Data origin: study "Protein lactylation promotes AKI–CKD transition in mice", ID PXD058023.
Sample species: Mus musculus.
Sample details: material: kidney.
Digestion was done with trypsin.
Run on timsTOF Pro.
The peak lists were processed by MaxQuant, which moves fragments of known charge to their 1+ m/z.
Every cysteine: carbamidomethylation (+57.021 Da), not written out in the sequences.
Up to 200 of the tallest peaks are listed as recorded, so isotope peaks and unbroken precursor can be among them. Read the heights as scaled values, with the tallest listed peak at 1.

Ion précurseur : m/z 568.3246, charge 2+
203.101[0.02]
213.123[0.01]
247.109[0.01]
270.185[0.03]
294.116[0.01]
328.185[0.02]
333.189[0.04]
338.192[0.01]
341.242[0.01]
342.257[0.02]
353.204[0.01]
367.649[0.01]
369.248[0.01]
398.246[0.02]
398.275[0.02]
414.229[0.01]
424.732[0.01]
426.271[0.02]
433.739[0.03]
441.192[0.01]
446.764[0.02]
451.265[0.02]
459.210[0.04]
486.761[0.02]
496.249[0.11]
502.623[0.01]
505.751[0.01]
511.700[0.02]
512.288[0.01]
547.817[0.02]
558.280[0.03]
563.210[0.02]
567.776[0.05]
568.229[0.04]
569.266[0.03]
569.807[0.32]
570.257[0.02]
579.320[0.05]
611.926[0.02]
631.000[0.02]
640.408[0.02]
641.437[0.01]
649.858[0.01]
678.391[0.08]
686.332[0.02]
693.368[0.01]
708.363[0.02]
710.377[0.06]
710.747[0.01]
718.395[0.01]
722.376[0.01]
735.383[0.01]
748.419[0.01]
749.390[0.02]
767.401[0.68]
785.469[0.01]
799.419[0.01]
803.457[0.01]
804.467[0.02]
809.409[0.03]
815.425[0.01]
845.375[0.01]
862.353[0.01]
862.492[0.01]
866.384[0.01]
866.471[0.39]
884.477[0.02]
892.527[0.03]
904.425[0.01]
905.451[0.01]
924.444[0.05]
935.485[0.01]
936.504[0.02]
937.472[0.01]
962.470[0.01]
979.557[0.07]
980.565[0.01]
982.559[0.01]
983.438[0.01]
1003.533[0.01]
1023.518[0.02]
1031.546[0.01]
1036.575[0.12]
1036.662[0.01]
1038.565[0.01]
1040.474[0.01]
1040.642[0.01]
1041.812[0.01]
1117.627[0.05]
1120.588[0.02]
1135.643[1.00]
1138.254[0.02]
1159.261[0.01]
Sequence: VGIVGK[hydroxyisobutyryl]YGTR
Probability correct: 0.90
Alternative assignments: none
Error: -4.5 ppm; Matched intensity: 63%; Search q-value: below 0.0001; Protein's organism: Mus musculus; Neutral mass: 1134.635 Da; Stretches of unproven order: G8-R10
Interpreted peaks: 333.189 [y3], 496.249 [y4], 710.377 [y5], 767.401 [y6], 866.471 [y7], 433.739 [y7 2+], 979.557 [y8], 1036.575 [y9], 270.185 [b3], 369.248 [b4], 426.271 [b5], 640.408 [b6], 803.457 [b7], 749.390 [y6-H2O], 424.732 [y7-H2O 2+], 398.275 [a5], 1135.643 [precursor], 980.565 [y8 isotope]